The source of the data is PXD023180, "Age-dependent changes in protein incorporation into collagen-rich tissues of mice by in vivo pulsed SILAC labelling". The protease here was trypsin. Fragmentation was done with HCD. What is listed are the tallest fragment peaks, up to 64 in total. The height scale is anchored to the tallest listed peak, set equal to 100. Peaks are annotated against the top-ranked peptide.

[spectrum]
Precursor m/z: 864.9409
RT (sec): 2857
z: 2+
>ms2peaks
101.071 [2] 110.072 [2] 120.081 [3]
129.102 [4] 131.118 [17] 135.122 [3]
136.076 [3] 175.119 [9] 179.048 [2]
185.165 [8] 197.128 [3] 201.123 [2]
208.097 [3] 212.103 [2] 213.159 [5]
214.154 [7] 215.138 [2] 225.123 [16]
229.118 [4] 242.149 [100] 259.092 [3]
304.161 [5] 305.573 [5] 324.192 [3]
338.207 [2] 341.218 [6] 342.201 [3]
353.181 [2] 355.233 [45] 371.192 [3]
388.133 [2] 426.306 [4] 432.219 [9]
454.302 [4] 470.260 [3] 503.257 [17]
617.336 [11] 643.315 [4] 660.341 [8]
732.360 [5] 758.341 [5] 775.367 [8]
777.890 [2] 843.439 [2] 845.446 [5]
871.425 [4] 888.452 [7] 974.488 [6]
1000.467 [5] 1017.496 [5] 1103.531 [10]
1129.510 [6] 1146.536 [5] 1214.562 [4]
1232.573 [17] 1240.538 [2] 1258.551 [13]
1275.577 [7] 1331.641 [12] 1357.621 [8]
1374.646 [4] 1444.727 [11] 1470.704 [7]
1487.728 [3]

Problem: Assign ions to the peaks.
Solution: 175.119 [y1+ +R]; 304.161 [y2+ +E]; 432.219 [y3+ +Q]; 503.257 [y4+ +A]; 660.341 [y5+ +R(+0.98)]; 775.367 [y6+ +D]; 888.452 [y7+ +L]; 1017.496 [y8+ +E]; 1146.536 [y9+ +E]; 1275.577 [y10+ +E]; 1374.646 [y11+ +V]; 1487.728 [y12+ +L]; 242.149 [b2+ +IQ]; 355.233 [b3+ +L]; 454.302 [b4+ +V]; 777.890 [b13++]; 643.315 [y5-NH3+]; 758.341 [y6-NH3+]; 871.425 [y7-NH3+]; 1000.467 [y8-NH3+]; 1129.510 [y9-NH3+]; 1258.551 [y10-NH3+]; 1357.621 [y11-NH3+]; 1470.704 [y12-NH3+]; 225.123 [b2-NH3+]; 338.207 [b3-NH3+]; 214.154 [a2+]; 426.306 [a4+]; 185.165 [LV-CO internal]; 201.123 [VE-CO internal]; 213.159 [LV internal]; 229.118 [VE internal]; 259.092 [EE internal]; 324.192 [LVE-H2O internal]; 341.218 [QLV internal]; 342.201 [LVE internal]; 388.133 [EEE internal]; 470.260 [QLVE internal]; 101.071 [immonium Q]

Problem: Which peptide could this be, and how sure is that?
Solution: IQLVEEELDR(+0.98)AQER
Confidence in the match: high, 90%

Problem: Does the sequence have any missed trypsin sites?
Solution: No missed cleavages.

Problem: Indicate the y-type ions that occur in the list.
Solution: y1, y2, y3, y4, y5, y6, y7, y8, y9, y10, y11 and y12.

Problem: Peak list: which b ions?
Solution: b2, b3, b4 and b13.